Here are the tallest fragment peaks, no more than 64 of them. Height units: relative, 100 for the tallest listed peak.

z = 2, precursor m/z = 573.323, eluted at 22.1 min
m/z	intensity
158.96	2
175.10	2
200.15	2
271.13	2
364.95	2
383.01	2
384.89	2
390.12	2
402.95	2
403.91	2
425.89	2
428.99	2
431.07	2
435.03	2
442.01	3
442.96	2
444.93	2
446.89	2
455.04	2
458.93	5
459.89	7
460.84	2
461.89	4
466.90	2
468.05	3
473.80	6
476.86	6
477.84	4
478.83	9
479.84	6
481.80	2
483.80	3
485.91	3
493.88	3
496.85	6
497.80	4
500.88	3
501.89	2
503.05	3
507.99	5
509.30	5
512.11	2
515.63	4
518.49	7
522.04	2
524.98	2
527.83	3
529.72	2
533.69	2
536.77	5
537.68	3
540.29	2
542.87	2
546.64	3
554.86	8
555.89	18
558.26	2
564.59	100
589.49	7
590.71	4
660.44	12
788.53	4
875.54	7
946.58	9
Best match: QAASKAASKQR
Estimated confidence: confident
Also possible: nothing close
Molecular formula: C46H84N18O16 | Theoretical neutral mass: 1144.6313 Da | Bond coverage: 7 of 10 | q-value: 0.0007 | Source protein: Nuclear ubiquitous casein and cyclin-dependent kinase substrate 1 isoform X1 (NUCKS1, A0A6J0U226) | Taxon: Pogona vitticeps | Observed mass: 1144.631 Da | Order not shown by the fragments: S8-R11
Interpreted peaks:
200.15 b2
473.80 y9²⁺
509.30 y10²⁺
518.49 y4
540.29 b6-NH3
564.59 precursor-H2O²⁺
589.49 y5
660.44 y6
788.53 y7
875.54 y8
946.58 y9

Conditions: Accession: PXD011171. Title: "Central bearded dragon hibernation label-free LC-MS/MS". Species sampled: Pogona vitticeps. Proteins were subjected to digestion with trypsin. Instrument: Orbitrap Fusion Lumos. Fragment masses are of low resolution, good to about 0.5 m/z.